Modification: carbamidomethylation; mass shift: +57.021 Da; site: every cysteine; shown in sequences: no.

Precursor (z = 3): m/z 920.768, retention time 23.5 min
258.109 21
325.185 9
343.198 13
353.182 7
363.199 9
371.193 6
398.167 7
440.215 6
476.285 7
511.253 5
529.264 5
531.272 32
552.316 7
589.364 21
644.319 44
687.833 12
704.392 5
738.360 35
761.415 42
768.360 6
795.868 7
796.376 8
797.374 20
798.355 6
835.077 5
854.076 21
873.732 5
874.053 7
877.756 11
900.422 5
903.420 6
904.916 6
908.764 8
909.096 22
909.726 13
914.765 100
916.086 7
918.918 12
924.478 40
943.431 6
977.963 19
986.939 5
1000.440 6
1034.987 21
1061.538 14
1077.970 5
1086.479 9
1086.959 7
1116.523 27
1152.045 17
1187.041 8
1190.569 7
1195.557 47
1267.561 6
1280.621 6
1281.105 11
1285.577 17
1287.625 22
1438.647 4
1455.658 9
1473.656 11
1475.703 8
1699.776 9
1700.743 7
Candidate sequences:
  EAGLSAYNHNLDTSPEHYGDIISTR: 99%
Share of listed intensity explained: 81%; Bonds covered: 21 of 24; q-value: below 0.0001; Protein: Biotin synthase (bioB, Q1DCV9); Protein positions: 171-195; Neutral mass: 2759.282 Da; Order not shown by the fragments: N10-L11, S23-R25
Annotation:
258.109 21 b3
325.185 9 n/a
343.198 13 a4
353.182 7 b4-H2O
363.199 9 y3
371.193 6 b4
398.167 7 n/a
440.215 6 b5-H2O
476.285 7 y4
511.253 5 b6-H2O
529.264 5 b6
531.272 32 y9^2
552.316 7 n/a
589.364 21 y5
644.319 44 y11^2
687.833 12 y12^2
704.392 5 y6
738.360 35 y13^2
761.415 42 y7
768.360 6 n/a
795.868 7 y14^2
796.376 8 y14^2 M+1
797.374 20 n/a
798.355 6 n/a
835.077 5 n/a
854.076 21 y23^3
873.732 5 n/a
874.053 7 n/a
877.756 11 y24^3
900.422 5 y16-H2O^2
903.420 6 n/a
904.916 6 n/a
908.764 8 n/a
909.096 22 n/a
909.726 13 n/a
914.765 100 prec-H2O^3
916.086 7 n/a
918.918 12 b17^2
924.478 40 y8
943.431 6 b9
977.963 19 y17^2
986.939 5 n/a
1000.440 6 b18^2
1034.987 21 y18^2
1061.538 14 y9
1077.970 5 b20-NH3^2
1086.479 9 b20^2
1086.959 7 n/a
1116.523 27 y19^2
1152.045 17 y20^2
1187.041 8 y21-NH3^2
1190.569 7 y10
1195.557 47 y21^2
1267.561 6 b12-H2O
1280.621 6 y23^2
1281.105 11 n/a
1285.577 17 b12
1287.625 22 y11
1438.647 4 n/a
1455.658 9 b14-H2O
1473.656 11 b14
1475.703 8 y13
1699.776 9 b16
1700.743 7 n/a

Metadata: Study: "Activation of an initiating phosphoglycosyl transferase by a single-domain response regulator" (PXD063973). The sample was taken from Myxococcus xanthus DK 1622. Conditions of this sample: strain: DK1622 background; material: cells. Enzyme used for proteolysis: trypsin. Note that the data were acquired on Orbitrap Exploris 480 with HCD fragmentation.